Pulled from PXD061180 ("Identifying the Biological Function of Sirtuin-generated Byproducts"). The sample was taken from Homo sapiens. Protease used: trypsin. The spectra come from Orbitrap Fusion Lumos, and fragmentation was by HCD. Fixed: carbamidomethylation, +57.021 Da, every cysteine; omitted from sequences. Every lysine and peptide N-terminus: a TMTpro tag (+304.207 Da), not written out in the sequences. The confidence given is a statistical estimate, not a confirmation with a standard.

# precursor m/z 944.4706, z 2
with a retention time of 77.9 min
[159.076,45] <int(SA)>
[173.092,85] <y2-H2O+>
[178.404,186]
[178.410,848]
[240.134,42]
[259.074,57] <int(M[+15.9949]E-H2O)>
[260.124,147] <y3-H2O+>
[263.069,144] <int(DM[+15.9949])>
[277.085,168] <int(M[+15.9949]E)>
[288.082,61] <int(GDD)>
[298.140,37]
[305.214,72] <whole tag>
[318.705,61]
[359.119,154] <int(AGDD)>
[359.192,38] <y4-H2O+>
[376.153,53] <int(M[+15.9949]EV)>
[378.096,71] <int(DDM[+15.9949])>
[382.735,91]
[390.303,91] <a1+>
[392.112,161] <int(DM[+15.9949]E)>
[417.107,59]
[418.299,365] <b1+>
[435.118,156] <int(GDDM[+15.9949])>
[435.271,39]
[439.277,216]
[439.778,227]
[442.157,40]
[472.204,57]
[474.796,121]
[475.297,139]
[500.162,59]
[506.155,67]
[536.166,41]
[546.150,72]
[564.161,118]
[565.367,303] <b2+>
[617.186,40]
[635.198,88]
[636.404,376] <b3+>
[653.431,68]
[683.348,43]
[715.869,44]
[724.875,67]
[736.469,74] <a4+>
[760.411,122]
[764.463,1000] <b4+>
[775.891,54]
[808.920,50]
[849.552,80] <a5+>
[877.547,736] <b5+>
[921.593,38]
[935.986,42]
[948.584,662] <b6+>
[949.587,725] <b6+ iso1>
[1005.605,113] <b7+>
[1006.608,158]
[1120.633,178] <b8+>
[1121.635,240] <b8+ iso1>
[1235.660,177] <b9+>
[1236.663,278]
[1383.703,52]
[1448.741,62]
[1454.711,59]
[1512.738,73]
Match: LFAQLAGDDM[+15.9949]EVSAT [99%]
Mods: oxidation on M10 | Molecular formula: C75[13C]7H131N17[15N]2O29S | Theoretical neutral mass: 1886.9256 Da | Mass error: +0.5 ppm | Explained intensity: 63% | From protein: Calpain small subunit 1 (CAPNS1, P04632) | Termini: one end was not made by the enzyme